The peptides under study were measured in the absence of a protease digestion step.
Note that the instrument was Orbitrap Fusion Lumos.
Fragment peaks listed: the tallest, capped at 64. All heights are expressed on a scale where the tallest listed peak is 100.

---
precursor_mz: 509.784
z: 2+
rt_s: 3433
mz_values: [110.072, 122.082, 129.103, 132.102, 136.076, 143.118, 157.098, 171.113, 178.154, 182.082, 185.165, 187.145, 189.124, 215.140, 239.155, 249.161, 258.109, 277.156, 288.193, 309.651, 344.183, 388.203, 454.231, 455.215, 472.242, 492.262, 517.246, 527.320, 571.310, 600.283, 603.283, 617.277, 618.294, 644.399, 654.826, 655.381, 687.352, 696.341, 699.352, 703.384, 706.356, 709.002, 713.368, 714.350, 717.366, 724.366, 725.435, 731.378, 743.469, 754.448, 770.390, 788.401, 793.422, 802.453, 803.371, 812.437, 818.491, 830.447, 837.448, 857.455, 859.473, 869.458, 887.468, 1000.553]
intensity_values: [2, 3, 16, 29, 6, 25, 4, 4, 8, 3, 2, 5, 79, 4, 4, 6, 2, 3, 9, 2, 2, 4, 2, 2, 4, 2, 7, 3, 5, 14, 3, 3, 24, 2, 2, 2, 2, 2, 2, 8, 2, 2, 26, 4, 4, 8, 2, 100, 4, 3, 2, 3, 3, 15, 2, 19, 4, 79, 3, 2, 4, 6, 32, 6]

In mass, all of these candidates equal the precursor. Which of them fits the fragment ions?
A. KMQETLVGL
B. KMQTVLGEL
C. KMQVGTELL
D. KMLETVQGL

Answer A: KMQETLVGL.

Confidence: 0.99
Marked peaks: 731.378 is b6 | 189.124 is y2 | 830.447 is b7 | 887.468 is b8 | 132.102 is y1 | 713.368 is b6-H2O | 618.294 is b5 | 812.437 is b7-H2O | 129.103 is int VG-CO | 802.453 is a7 | 600.283 is b5-H2O | 288.193 is y3 | 703.384 is a6 | 517.246 is b4 | 869.458 is b8-H2O | 187.145 is int TL-CO | 157.098 is int VG | 171.113 is y2-H2O | 859.473 is a8 | 388.203 is b3 | 472.242 is int QETL | 714.350 is b6-NH3 | 215.140 is int TL | 258.109 is int QE | 309.651 is b5²⁺ | 344.183 is int ETL